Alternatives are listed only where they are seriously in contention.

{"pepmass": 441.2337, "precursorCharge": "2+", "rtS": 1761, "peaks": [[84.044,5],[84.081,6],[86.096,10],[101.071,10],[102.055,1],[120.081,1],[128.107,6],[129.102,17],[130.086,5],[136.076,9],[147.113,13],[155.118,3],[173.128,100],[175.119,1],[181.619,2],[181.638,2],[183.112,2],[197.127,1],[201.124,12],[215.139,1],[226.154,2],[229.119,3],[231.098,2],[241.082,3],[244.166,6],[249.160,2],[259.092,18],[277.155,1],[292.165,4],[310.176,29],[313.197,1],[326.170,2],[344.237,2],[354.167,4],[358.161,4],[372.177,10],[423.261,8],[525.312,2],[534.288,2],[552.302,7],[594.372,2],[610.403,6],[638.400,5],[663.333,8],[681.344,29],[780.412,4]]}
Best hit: TVEEIYK (secure, 99%)
Theoretical neutral mass: 880.4542 Da
Matched intensity: 85%
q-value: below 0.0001
Precursor neutral mass: 880.453 Da
Order taken from the database: none
Fragment ions:
84.044  immonium E-H2O
84.081  immonium K-NH3
86.096  immonium L/I
102.055  immonium E
129.102  y1-H2O
130.086  y1-NH3
136.076  immonium Y
147.113  y1
173.128  a2
183.112  b2-H2O
201.124  b2
229.119  internal-VE
231.098  internal-EE-CO
241.082  internal-EE-H2O
249.160  internal-IY-CO
259.092  internal-EE
277.155  internal-IY
292.165  y2-H2O
310.176  y2
354.167  internal-EEI-H2O
358.161  internal-VEE
372.177  internal-EEI
423.261  y3
534.288  y4-H2O
552.302  y4
663.333  y5-H2O
681.344  y5
780.412  y6

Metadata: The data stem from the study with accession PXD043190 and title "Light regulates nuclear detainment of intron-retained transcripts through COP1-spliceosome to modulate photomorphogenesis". organism=Arabidopsis thaliana. Sample conditions: genotype: DCS1 overexpression (YFP tag); treatment: immunoprecipitation bait DCS1 (YFP tag). The protein sample was treated with trypsin for digestion. Fragmentation was carried out by HCD, with Orbitrap Fusion as the instrument.